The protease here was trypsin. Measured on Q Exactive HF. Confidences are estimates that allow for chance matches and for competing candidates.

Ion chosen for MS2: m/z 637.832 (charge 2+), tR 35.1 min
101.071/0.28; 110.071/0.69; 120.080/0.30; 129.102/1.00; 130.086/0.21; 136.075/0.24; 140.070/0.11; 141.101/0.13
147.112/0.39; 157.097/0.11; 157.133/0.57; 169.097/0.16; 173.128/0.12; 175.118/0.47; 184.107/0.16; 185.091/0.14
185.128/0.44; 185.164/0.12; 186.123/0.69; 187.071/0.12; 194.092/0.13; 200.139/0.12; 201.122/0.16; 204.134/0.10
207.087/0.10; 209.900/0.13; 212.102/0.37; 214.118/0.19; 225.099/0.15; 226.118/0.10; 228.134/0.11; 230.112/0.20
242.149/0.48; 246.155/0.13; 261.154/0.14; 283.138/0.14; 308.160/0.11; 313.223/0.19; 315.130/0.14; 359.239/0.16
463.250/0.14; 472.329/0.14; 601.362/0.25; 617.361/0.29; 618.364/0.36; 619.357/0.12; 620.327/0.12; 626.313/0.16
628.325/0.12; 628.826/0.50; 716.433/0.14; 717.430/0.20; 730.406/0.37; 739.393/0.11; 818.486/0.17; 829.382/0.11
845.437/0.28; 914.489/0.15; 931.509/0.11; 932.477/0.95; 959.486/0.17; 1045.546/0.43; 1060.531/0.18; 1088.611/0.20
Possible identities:
1. QTISDEEIIAR, 0.99
Elemental formula: C53H91N15O21
Monoisotopic mass: 1273.6514 Da
Intensity explained: 29%
Annotated peaks:
mz,ion
101.071,a1
175.118,y1
212.102,b2-H2O
230.112,b2
246.155,y2
359.239,y3
472.329,y4
601.362,y5
628.826,precursor-H2O²⁺
730.406,y6
845.437,y7
932.477,y8
1045.546,y9